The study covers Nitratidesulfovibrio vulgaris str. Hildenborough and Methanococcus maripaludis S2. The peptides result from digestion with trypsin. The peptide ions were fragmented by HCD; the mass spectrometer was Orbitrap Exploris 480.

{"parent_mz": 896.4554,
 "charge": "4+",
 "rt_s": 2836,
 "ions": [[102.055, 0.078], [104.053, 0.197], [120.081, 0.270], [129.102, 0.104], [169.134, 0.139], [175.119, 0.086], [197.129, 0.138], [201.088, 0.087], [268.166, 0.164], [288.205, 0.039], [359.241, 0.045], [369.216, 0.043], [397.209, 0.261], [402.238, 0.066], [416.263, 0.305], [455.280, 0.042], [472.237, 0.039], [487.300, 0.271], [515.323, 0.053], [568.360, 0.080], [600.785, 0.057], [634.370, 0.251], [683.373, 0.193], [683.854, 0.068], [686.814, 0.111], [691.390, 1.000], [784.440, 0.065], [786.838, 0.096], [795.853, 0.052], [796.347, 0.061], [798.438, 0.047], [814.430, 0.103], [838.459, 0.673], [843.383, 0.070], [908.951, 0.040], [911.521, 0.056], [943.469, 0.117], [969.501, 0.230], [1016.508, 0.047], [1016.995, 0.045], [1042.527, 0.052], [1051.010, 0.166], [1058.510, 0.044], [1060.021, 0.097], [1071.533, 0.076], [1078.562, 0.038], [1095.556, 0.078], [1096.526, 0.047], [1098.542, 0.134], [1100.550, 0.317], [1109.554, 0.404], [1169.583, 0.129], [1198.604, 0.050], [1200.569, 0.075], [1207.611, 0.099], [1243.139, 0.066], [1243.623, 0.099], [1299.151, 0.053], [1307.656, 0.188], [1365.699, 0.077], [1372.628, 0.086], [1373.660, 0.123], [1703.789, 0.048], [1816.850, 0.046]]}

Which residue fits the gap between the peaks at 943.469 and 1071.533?
The step is 128.064; glutamine (Q) has residue mass 128.059 and matches it.

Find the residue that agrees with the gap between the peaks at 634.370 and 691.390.
It works out to 57.020, which fits glycine (G) (residue mass 57.021).

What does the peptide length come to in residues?
The peptide has 33 residues.

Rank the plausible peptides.
1) RGQILDMEQEGDMSIIKSSVPVAEMFGFAGAIR, secure

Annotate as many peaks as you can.
  691.390 y7
  838.459 y8
  1109.554 b20^2
  1100.550 b20-H2O^2
  416.263 y4
  487.300 y5
  120.081 F immonium
  397.209 int. PVAE
  634.370 y6
  969.501 y9
  104.053 M immonium
  683.373 b6
  1307.656 b24^2
  1051.010 b19-H2O^2
  268.166 int. PVA
  169.134 int. VP-CO
  197.129 int. VP
  1098.542 y10
  1169.583 y11
  943.469 b8
  686.814 b12^2
  814.430 b7
  1207.611 b22^2
  1060.021 b19^2
  786.838 b14-H2O^2
  201.088 int. AE
  175.119 y1
  1372.628 b12
  568.360 b5
  102.055 E immonium
  1365.699 y13
  1071.533 b9
  1200.569 b10
  843.383 b15-H2O^2
  402.238 int. KSSV
  1243.139 b23^2
  600.785 b10^2
  1299.151 b24-NH3^2
  795.853 b14^2
  1198.604 b22-H2O^2
  1703.789 b15
  1016.508 b18^2
  1816.850 b16
  359.241 y3
  455.280 b4
  288.205 y2
  472.237 b8^2

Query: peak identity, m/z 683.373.
That peak, m/z 683.373, is b6: the first 6 residues (RGQILD), charge 1+.

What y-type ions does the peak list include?
y1, y2, y3, y4, y5, y6, y7, y8, y9, y10, y11 and y13.